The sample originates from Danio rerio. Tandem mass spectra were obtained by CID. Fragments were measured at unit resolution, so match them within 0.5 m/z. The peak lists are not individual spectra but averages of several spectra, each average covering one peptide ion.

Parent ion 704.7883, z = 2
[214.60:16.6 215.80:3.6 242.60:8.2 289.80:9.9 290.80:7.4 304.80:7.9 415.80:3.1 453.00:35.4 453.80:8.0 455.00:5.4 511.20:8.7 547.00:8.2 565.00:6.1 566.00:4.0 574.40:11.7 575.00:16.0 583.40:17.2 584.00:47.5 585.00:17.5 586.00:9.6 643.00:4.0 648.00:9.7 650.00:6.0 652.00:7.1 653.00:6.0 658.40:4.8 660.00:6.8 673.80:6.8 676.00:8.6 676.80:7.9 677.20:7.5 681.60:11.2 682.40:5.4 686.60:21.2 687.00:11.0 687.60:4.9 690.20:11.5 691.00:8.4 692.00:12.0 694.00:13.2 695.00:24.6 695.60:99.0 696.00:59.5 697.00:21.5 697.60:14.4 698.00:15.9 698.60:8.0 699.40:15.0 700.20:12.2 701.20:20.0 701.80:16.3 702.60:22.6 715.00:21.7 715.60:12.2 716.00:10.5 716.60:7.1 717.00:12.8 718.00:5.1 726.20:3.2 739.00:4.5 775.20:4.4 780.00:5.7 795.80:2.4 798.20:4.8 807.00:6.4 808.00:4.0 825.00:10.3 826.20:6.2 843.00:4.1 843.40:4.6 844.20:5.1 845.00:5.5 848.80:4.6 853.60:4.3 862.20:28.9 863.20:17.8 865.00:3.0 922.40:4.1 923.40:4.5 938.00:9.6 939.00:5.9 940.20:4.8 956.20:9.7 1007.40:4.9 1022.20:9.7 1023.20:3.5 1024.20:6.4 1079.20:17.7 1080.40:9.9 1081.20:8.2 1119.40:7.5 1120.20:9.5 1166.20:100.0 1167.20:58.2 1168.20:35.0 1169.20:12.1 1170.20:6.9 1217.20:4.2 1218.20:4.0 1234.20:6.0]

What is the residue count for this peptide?
Residues: 11.

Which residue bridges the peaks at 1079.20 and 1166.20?
The residue mass of serine (S) is 87.03, which matches the gap of 87.00.

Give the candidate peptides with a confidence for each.
IESGC[+57.0215]FMMYDR
Match probability: 99%

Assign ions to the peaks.
289.80 y2, 453.00 y3, 584.00 y4, 715.00 y5, 862.20 y6, 1022.20 y7, 1079.20 y8, 1166.20 y9, 648.00 y10^2+, 547.00 b5, 694.00 b6, 825.00 b7, 956.20 b8, 1234.20 b10, 844.20 y6-18, 676.00 b6-18, 695.60 parent-18^2+, 585.00 y4 isotope, 863.20 y6 isotope, 1023.20 y7 isotope, 1167.20 y9 isotope

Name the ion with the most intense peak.
m/z 1166.20 represents y9, namely the last 9 residues (SGCFMMYDR), charge 1+.

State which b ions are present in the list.
b5, b6, b7, b8 and b10.

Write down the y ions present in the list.
y2, y3, y4, y5, y6, y7, y8, y9 and y10.